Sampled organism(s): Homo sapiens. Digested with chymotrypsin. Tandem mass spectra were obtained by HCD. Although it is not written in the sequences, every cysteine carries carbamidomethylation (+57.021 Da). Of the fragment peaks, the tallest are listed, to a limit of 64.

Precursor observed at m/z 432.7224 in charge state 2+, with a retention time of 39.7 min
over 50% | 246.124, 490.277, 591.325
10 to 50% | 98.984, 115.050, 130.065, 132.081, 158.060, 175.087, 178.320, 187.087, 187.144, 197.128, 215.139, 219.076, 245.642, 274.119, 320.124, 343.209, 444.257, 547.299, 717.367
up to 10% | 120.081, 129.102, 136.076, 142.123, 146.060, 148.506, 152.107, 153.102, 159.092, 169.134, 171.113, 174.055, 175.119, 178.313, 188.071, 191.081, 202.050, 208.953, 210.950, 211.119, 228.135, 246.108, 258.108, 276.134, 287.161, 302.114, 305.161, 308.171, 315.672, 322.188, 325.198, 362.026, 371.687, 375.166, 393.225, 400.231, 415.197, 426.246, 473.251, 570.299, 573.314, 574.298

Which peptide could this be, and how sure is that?
SWTPARF - high, 98%

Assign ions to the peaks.
* 120.081 = imm. F
* 159.092 = imm. W
* 245.642 = y4++
* 246.124 = a2
* 274.119 = b2
* 287.161 = y5-H2O++
* 305.161 = y2-NH3
* 322.188 = y2
* 325.198 = int(PAR)
* 375.166 = b3
* 393.225 = y3
* 426.246 = int(TPAR)
* 473.251 = y4-NH3
* 490.277 = y4
* 573.314 = y5-H2O
* 574.298 = y5-NH3
* 591.325 = y5

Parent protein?
Immunoglobulin lambda variable 7-43 (IGLV7-43, P04211), residues 77 to 83 (other genes whose proteins hold it: 1).